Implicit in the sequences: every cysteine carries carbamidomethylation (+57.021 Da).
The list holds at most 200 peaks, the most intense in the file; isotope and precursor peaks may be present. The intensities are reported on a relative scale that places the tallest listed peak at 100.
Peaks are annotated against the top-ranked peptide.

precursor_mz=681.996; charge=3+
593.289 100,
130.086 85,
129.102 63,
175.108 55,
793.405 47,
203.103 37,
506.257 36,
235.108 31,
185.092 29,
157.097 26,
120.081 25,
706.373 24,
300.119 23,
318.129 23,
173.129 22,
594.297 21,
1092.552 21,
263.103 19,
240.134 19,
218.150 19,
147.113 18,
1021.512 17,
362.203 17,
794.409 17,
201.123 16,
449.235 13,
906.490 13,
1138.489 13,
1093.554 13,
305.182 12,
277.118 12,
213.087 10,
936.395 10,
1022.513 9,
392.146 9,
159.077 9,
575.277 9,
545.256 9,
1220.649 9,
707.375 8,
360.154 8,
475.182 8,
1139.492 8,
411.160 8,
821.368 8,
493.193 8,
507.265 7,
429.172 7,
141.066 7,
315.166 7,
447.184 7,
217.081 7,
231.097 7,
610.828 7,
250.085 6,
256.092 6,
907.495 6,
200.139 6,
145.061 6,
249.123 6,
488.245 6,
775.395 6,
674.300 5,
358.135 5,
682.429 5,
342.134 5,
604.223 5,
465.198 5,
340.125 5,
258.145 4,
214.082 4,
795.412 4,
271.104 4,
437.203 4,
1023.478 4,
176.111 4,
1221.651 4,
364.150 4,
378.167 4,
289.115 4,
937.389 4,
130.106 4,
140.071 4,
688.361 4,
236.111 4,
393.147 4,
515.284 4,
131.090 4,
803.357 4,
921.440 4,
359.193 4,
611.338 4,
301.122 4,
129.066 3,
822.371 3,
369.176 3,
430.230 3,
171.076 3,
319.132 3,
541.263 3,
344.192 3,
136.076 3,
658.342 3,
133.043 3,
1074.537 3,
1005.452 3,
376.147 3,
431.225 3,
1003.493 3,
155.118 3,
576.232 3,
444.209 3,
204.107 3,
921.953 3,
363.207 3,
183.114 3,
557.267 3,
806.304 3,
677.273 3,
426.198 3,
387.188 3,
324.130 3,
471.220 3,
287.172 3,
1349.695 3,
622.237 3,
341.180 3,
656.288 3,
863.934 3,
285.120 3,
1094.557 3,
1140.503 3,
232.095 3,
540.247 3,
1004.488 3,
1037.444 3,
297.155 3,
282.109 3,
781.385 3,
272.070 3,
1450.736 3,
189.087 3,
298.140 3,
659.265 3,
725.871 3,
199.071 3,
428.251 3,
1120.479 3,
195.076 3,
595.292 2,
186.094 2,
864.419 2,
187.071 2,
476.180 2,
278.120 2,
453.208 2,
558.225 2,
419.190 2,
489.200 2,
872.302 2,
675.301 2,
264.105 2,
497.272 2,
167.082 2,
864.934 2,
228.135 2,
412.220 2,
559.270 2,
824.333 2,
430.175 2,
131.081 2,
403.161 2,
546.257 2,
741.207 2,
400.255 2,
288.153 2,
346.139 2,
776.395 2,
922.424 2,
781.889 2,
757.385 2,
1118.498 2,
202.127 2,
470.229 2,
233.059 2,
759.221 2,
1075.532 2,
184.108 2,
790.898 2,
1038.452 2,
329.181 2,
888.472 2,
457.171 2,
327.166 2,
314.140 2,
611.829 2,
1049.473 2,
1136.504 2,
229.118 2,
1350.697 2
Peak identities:
147.113 → y1
218.150 → y2
305.182 → y3
362.203 → y4
449.235 → y5
506.257 → y6
593.289 → y7
706.373 → y8
793.405 → y9
906.490 → y10
1021.512 → y11
1092.552 → y12
1220.649 → y13
610.828 → y13(2+)
1349.695 → y14
1450.736 → y15
725.871 → y15(2+)
863.934 → y17(2+)
921.440 → y18(2+)
203.103 → b2
318.129 → b3
465.198 → b4
824.333 → b7
1138.489 → b10
129.102 → y1-H2O
130.086 → y1-NH3
200.139 → y2-H2O
201.123 → y2-NH3
287.172 → y3-H2O
288.153 → y3-NH3
344.192 → y4-H2O
431.225 → y5-H2O
488.245 → y6-H2O
575.277 → y7-H2O
688.361 → y8-H2O
775.395 → y9-H2O
888.472 → y10-H2O
1074.537 → y12-H2O
781.385 → y16-H2O(2+)
185.092 → b2-H2O
300.119 → b3-H2O
447.184 → b4-H2O
576.232 → b5-H2O
677.273 → b6-H2O
1005.452 → b9-H2O
1120.479 → b10-H2O
175.108 → a2
437.203 → a4
131.081 → internal SA-CO
141.066 → internal SA-H2O
145.061 → internal SG
159.077 → internal SA
187.071 → internal AD
189.087 → internal TD-CO
199.071 → internal TD-H2O
213.087 → internal ET-H2O
214.082 → internal SGS-H2O
217.081 → internal TD
229.118 → internal DI
231.097 → internal ET
232.095 → internal SGS
235.108 → internal DF-CO
240.134 → internal EK-H2O
249.123 → internal FE-CO
258.145 → internal EK
263.103 → internal DF
277.118 → internal FE
289.115 → internal SGSG
315.166 → internal KAD
329.181 → internal EKA
341.180 → internal TEK-H2O
346.139 → internal TDF-H2O
359.193 → internal TEK
360.154 → internal FET-H2O
364.150 → internal TDF
378.167 → internal FET
387.188 → internal ADIS
392.146 → internal DFE
428.251 → internal KADI
430.230 → internal TEKA
444.209 → internal EKAD
493.193 → internal TDFE
120.081 → imm. F
130.106 → y1-H2O M+1
131.090 → y1-NH3 M+1
176.111 → a2 M+1
186.094 → b2-H2O M+1
202.127 → y2-NH3 M+1
204.107 → b2 M+1
236.111 → internal DF-CO M+1
264.105 → internal DF M+1
278.120 → internal FE M+1
301.122 → b3-H2O M+1
319.132 → b3 M+1
363.207 → y4 M+1
393.147 → internal DFE M+1
507.265 → y6 M+1
594.297 → y7 M+1
707.375 → y8 M+1
776.395 → y9-H2O M+1
781.889 → y16-H2O(2+) M+1
794.409 → y9 M+1
795.412 → y9 M+2
907.495 → y10 M+1
1022.513 → y11 M+1
1075.532 → y12-H2O M+1
1093.554 → y12 M+1
1094.557 → y12 M+2
1139.492 → b10 M+1
1140.503 → b10 M+2
1221.651 → y13 M+1
1350.697 → y14 M+1
Match: TTDFETEKADISISGSGSAK (99%)
PTMs: none; Formula: C85H138N22O36; Calculated mass: 2042.9644 Da; Bond coverage: 18 of 19

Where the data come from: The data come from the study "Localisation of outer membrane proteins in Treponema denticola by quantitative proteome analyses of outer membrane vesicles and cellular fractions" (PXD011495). Origin (species): Treponema denticola ATCC 35405. Recorded for this sample: strain: ATCC 35405. The digesting enzyme was trypsin. Run on Q Exactive.